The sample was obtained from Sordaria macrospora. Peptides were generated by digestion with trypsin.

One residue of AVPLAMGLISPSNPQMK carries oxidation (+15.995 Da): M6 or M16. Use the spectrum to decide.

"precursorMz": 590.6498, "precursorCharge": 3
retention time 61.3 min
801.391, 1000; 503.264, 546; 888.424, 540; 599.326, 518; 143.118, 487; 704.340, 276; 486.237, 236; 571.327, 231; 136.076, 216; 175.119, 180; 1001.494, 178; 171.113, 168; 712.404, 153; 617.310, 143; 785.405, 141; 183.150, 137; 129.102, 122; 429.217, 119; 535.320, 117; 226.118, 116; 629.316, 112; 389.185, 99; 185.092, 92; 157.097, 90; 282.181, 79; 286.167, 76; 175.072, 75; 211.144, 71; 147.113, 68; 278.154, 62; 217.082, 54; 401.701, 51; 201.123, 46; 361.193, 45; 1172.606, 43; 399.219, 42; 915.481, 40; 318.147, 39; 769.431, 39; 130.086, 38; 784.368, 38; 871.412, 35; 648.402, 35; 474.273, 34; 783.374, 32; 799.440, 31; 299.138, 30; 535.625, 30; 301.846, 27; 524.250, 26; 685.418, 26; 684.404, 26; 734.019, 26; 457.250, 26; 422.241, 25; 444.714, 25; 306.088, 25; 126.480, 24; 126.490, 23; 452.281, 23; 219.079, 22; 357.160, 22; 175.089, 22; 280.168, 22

The observation of y4 at 503.264, y7 at 801.391 and y8 at 888.424 is consistent with M6 and inconsistent with M16. With the modification at M6, the peptide reads AVPLAM[+15.9949]GLISPSNPQMK.

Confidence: 99%
Ions assigned: 147.113 is y1; 278.154 is y2; 503.264 is y4; 617.310 is y5; 704.340 is y6; 801.391 is y7; 888.424 is y8; 444.714 is y8^2+; 171.113 is b2; 452.281 is b5; 599.326 is b6; 769.431 is b8; 129.102 is y1-H2O; 130.086 is y1-NH3; 389.185 is y3-NH3; 486.237 is y4-NH3; 783.374 is y7-H2O; 784.368 is y7-NH3; 535.320 is b6-CH4SO; 143.118 is a2; 571.327 is a6; 157.097 is int. SP-CO; 183.150 is int. PL-CO; 185.092 is int. SP; 201.123 is int. IS; 211.144 is int. PL; 219.079 is int. AM[+15.9949]; 226.118 is int. PQ; 282.181 is int. PLA; 318.147 is int. M[+15.9949]GL; 357.160 is int. PQM; 429.217 is int. PLAM[+15.9949]; 524.250 is int. PSNPQ